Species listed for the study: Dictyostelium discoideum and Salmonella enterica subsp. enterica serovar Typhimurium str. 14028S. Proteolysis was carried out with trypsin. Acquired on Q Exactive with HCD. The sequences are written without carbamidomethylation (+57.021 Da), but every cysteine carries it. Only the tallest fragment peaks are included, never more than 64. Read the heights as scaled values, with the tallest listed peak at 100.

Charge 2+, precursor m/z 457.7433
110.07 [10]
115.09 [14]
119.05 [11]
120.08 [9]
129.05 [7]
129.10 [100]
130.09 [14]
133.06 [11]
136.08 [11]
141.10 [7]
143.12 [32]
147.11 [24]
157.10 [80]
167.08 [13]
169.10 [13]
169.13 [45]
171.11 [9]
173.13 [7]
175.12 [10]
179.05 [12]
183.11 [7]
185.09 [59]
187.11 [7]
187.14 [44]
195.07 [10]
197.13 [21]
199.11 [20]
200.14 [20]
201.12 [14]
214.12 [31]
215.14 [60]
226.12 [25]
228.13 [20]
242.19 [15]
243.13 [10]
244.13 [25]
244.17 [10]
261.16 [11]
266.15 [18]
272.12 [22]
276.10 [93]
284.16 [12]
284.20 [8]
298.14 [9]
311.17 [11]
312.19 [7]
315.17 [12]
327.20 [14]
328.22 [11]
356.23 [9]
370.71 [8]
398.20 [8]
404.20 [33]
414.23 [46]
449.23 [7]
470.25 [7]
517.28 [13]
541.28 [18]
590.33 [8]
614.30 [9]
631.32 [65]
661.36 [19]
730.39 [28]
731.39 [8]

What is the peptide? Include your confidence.
SPVNIKPC
Est. probability: 99%

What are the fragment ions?
276.10 [y2] | 157.10 [a2] | 631.32 [y5] | 185.09 [b2] | 414.23 [y7++] | 404.20 [y3] | 730.39 [y6] | 266.15 [b3-H2O] | 327.20 [int(VNI)] | 517.28 [y4] | 167.08 [b2-H2O] | 284.16 [b3] | 179.05 [y1] | 311.17 [int(PVN)] | 614.30 [y5-NH3] | 356.23 [int(NIK)] | 398.20 [b4] | 449.23 [precursor-NH3++]

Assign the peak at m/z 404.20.
m/z: 404.20 | Ion: y3 | Description: the last 3 residues (KPC), charge 1+

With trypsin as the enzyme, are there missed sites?
Missed sites: 0.

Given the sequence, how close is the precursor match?
The calculated m/z is 457.7418, so the error is +3.2 ppm.